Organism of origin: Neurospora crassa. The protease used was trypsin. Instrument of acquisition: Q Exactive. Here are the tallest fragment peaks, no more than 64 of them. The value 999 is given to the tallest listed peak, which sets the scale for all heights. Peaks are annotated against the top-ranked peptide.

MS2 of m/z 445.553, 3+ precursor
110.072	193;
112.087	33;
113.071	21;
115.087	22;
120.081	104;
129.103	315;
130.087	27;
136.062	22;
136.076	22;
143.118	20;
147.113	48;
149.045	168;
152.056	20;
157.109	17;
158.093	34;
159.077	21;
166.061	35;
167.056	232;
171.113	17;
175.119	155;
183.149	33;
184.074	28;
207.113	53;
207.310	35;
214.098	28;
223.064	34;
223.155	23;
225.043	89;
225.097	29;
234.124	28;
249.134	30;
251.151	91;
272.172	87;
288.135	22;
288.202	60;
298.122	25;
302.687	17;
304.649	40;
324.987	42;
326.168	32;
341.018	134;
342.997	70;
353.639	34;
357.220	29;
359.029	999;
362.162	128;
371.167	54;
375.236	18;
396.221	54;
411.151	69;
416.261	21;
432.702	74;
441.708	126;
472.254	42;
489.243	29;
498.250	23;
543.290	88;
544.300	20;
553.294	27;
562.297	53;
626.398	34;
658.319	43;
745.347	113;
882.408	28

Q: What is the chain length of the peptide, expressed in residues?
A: The peptide has 11 residues.

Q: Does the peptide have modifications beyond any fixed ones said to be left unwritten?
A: Yes. On the peptide: phosphorylation on S9.

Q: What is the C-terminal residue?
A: Arginine, symbol R.

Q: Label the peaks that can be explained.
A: [(110.072, "immonium H"), (112.087, "immonium R-NH3"), (157.109, "y1-H2O"), (158.093, "y1-NH3"), (175.119, "y1"), (288.202, "y2"), (357.220, "y3-H3PO4"), (441.708, "y8-H3PO4^2"), (472.254, "y4-H3PO4"), (498.250, "y9-H3PO4^2"), (543.290, "y5-H3PO4"), (562.297, "y10-H3PO4^2"), (658.319, "y6-H3PO4"), (745.347, "y7-H3PO4"), (882.408, "y8-H3PO4")]

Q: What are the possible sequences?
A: IKLHSDADS[+79.9663]LR
Confidence: fairly confident, 95%

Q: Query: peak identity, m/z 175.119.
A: The signal at m/z 175.119 is annotated y1: the last residue (R), charge 1+.

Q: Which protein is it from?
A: NIF domain-containing protein (NCU08948, V5IMU7), residues 244 to 254.

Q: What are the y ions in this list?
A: y1 and y2.